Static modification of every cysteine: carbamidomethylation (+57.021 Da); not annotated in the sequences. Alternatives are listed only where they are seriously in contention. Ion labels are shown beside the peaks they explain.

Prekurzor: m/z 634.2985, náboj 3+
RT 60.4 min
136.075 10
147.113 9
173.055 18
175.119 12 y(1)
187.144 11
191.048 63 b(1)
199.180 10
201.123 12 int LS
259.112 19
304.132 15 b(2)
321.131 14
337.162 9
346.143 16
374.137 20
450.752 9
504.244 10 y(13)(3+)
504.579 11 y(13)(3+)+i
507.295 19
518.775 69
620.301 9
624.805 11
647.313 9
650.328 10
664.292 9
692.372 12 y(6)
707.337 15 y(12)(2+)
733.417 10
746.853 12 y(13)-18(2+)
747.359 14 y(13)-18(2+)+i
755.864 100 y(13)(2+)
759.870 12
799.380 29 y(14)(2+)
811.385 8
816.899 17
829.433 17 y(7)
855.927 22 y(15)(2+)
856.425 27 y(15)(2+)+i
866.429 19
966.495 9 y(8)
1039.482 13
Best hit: [Carbamyl]-M[Oxidation]LSPNFDAHHTAMLTR
Match probability: 99%
Mass error: +0.9 ppm; Backbone bonds with an ion: 8 of 15; Residues the ladder does not order: N5-A8, T11-T15

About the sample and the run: organism=Homo sapiens. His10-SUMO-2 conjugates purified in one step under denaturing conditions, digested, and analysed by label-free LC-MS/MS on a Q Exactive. Conditions of this sample: strain: U2OS; treatment: hydroxyurea; time: 24 h; extract: His10-SUMO-2 conjugate purification (denaturing). The protease used was trypsin. Fragmentation mode: HCD.